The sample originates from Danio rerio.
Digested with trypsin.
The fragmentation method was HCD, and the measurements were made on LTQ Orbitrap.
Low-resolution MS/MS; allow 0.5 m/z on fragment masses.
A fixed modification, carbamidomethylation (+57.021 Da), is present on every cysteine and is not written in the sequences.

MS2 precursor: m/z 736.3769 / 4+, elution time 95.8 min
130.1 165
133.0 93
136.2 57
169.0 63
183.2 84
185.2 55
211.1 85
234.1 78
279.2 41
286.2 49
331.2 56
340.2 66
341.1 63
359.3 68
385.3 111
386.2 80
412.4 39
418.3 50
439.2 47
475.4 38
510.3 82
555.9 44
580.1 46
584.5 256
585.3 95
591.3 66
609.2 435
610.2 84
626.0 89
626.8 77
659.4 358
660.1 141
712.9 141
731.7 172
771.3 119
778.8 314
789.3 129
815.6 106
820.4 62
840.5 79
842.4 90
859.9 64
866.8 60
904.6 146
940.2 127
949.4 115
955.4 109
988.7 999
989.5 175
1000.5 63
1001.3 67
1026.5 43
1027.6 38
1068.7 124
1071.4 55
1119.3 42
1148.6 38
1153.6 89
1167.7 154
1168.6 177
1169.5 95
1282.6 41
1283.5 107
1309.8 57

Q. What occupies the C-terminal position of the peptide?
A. Lysine (K)

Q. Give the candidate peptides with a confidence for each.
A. (ac)-HCVAVPTCPAELLRPIHETATEAISK (confidence 85%)

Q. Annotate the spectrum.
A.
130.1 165 y1-NH3
133.0 93 none
136.2 57 none
169.0 63 none
183.2 84 none
185.2 55 none
211.1 85 none
234.1 78 y2
279.2 41 none
286.2 49 none
331.2 56 none
340.2 66 b2
341.1 63 none
359.3 68 none
385.3 111 none
386.2 80 none
412.4 39 none
418.3 50 y4
439.2 47 b3
475.4 38 none
510.3 82 b4
555.9 44 none
580.1 46 none
584.5 256 none
585.3 95 none
591.3 66 none
609.2 435 b5
610.2 84 b5 isotope
626.0 89 none
626.8 77 none
659.4 358 y18+++
660.1 141 none
712.9 141 y19+++
731.7 172 none
771.3 119 none
778.8 314 y21+++
789.3 129 b7-H2O
815.6 106 none
820.4 62 y8
840.5 79 none
842.4 90 b22+++
859.9 64 none
866.8 60 none
904.6 146 y16++
940.2 127 y17++
949.4 115 y9
955.4 109 none
988.7 999 y18++
989.5 175 none
1000.5 63 none
1001.3 67 none
1026.5 43 none
1027.6 38 none
1068.7 124 y19++
1071.4 55 none
1119.3 42 y20++
1148.6 38 none
1153.6 89 none
1167.7 154 y21++
1168.6 177 none
1169.5 95 none
1282.6 41 none
1283.5 107 none
1309.8 57 none